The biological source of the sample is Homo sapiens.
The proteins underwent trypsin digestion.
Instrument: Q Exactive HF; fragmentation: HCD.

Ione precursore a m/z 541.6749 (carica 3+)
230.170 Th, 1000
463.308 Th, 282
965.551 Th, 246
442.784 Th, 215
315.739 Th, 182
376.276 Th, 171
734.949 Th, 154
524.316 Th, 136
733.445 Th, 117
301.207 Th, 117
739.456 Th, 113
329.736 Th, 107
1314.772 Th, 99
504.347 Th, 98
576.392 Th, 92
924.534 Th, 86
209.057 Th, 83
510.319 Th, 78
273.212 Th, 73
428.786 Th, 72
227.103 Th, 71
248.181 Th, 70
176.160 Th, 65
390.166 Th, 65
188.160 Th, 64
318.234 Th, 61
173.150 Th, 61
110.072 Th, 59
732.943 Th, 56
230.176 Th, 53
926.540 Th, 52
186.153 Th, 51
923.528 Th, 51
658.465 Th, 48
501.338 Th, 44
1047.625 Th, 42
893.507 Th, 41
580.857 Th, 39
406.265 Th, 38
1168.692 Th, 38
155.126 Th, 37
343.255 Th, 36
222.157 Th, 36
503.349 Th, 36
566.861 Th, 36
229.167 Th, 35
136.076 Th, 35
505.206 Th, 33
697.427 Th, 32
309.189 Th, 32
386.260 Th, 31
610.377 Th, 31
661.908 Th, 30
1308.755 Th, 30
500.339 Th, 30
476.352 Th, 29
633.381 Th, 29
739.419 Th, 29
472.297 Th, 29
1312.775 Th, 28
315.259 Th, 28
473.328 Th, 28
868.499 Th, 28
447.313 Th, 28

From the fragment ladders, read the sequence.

Since the precursor at m/z 541.6749 has charge 3+, its neutral mass is 1622.003 Da.

Reading from the C-terminal end, the y series starts at water plus a proton (19.018):
y1 376.276: +357.258 = K(+229.16)
y2 463.308: +87.032 = S
y3 576.392: +113.084 = L/I
y4 739.456: +163.064 = Y
y5 868.499: +129.043 = E
y6 965.551: +97.052 = P
Gap between the last y ion and the whole peptide (MH+): 657.46 = a gap, perhaps A + K(+229.16), after taking off the terminal +229.16

For the b series, read from the N-terminus and start from a proton (1.007):
b1 301.207: +300.200 = A with the terminal +229.16
b2 658.465: +357.258 = K(+229.16)
b? 1047.625: +389.160 = unidentified residues
From the final b ion to the whole peptide (MH+ minus water): 557.37 = unidentified residues

The peptide comes out as [TMT6plex]-AK[TMT6plex]PEYISK[TMT6plex], calculated mass 1622.001 Da. The masses do not tell L from I, so that choice is not read from the ladders.

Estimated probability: 99%
Fragment assignments: 136.08 is immonium Y; 230.17 is intact tag; 273.21 is a1; 301.21 is b1; 329.74 is b2(2+); 376.28 is y1; 390.17 is int. PEY; 442.78 is b4(2+); 463.31 is y2; 524.32 is b5(2+); 576.39 is y3; 580.86 is b6(2+); 658.47 is b2; 661.91 is y7(2+); 739.46 is y4; 868.50 is y5; 965.55 is y6; 1047.63 is b5